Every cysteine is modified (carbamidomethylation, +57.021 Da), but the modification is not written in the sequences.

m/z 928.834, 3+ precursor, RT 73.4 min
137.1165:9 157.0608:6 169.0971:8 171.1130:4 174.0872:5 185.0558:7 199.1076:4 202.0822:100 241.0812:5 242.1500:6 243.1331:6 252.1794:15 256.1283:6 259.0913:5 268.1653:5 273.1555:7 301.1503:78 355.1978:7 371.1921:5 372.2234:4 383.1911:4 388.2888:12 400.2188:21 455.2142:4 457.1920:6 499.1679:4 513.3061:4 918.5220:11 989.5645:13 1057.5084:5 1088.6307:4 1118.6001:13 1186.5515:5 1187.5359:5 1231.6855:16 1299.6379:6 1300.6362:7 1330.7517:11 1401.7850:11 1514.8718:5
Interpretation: SNVVIQEEELELAVLEAGSSEAVK[Label:13C(6)15N(2)]PK[Label:13C(6)15N(2)], 0.99
Calculated mass: 2783.4775 Da; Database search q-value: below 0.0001; From protein: ATPase family AAA domain-containing protein 5 (ATAD5, Q96QE3); Protein positions: 369-394; Organism: Homo sapiens; Neutral mass: 2783.480 Da
Peak annotations: 137.1165 is y1-H2O, 171.1130 is AV internal, 174.0872 is a2, 185.0558 is b2-NH3, 202.0822 is b2, 241.0812 is EE-H2O internal, 242.1500 is IQ internal, 243.1331 is EL internal, 252.1794 is y2, 259.0913 is EE internal, 273.1555 is a3, 301.1503 is b3, 371.1921 is IQE internal, 372.2234 is a4, 383.1911 is b4-NH3, 388.2888 is y3, 400.2188 is b4, 513.3061 is b5, 918.5220 is y9, 989.5645 is y10, 1118.6001 is y11, 1231.6855 is y12, 1330.7517 is y13, 1401.7850 is y14, 1514.8718 is y15

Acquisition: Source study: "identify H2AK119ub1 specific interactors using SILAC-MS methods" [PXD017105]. The biological material was derived from Homo sapiens. Conditions of this sample: strain: HEK293T; material: nuclear extract pull-down; extract: mononucleosome pull-down, in-gel digest; bait: H2AK119ub1 mononucleosome and unmodified H2A mononucleosome mixed. Digestion of the proteins employed trypsin. MS instrument: Q Exactive | fragmentation: HCD.